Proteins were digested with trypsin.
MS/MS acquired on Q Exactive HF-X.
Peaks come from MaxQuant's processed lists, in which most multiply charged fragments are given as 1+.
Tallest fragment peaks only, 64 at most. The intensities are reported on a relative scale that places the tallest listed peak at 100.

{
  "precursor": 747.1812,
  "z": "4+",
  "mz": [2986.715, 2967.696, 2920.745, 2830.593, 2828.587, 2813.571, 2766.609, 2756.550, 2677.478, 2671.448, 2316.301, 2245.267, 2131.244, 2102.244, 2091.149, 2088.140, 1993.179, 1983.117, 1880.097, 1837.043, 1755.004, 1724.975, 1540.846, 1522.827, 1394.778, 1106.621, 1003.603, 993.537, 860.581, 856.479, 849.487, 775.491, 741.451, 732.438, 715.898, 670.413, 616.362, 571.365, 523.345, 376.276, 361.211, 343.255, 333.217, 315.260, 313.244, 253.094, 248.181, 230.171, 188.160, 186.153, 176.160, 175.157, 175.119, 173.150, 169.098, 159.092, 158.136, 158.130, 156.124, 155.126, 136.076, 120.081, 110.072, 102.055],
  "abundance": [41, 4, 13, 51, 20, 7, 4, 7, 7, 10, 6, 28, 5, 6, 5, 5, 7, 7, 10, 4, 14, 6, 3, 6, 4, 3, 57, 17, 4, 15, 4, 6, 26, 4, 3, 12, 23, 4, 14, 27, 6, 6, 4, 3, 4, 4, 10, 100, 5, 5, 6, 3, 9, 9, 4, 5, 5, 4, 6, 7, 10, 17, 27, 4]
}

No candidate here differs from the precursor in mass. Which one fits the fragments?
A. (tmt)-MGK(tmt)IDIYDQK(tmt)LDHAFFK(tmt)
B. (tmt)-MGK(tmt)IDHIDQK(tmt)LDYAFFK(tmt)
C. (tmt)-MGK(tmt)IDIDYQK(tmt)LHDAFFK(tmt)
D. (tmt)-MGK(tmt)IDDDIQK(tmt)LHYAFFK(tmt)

The answer is (tmt)-MGK(tmt)IDIDYQK(tmt)LHDAFFK(tmt), option C. b and y ions matched in the spectrum: 17 for A, 10 for B, 20 for C and 10 for D.

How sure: 0.99
Explained peaks:
ion	m/z
immonium H	110.072
immonium F	120.081
immonium Y	136.076
whole tag	230.171
int HD	253.094
a(1)	333.217
b(1)	361.211
y(1)	376.276
y(2)	523.345
b(7)++	616.362
y(3)	670.413
y(8)++	732.438
y(4)	741.451
b(3)	775.491
y(5)	856.479
y(6)	993.537
b(5)	1003.603
y(7)	1106.621
b(8)	1394.778
b(9)	1522.827
y(10)	1755.004
b(10)	1880.097
y(12)	1983.117
b(11)	1993.179
b(13)	2245.267
b(14)	2316.301